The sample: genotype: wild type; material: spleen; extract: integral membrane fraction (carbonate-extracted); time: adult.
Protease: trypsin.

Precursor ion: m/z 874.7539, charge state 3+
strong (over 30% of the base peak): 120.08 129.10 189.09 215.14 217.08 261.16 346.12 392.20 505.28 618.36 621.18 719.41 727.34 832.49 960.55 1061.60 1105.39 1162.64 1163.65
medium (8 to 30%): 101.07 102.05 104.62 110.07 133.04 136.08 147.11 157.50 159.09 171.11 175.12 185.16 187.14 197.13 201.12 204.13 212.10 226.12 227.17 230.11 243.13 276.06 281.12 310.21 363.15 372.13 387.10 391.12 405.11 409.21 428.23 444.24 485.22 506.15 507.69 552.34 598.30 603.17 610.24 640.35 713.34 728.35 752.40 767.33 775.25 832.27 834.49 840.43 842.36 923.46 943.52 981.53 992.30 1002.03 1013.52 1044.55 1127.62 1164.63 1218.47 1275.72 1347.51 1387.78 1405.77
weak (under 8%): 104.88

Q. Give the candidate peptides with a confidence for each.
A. SEEC[+57.0215]DPGGC[+57.0215]LLELTTQLTIIMGGK [0.99]

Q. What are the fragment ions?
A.
101.07  Imm-Q
102.05  Imm-E
129.10  y1-H2O+
133.04  Imm-C(cam)
147.11  y1+
187.14  int. LT-CO
189.09  a2+
197.13  int. LT-H2O
204.13  y2+
212.10  int. PGG
215.14  int. LT
217.08  b2+
227.17  int. LL
230.11  int. TQ
243.13  int. LE
261.16  y3+
276.06  int. C[+57.0215]D
346.12  b3+
372.13  int. PGGC[+57.0215]
387.10  int. EC[+57.0215]D-H2O
392.20  y4+
405.11  int. EC[+57.0215]D
444.24  int. LTTQ
485.22  int. PGGC[+57.0215]L
505.28  y5+
506.15  b4+
598.30  int. PGGC[+57.0215]LL
603.17  b5-H2O+
618.36  y6+
621.18  b5+
719.41  y7+
775.25  b7+
832.27  b8+
832.49  y8+
943.52  y9-NH3+
960.55  y9+
992.30  b9+
1061.60  y10+
1105.39  b10+
1162.64  y11+
1163.65  y11+ isotope
1218.47  b11+
1275.72  y12+
1347.51  b12+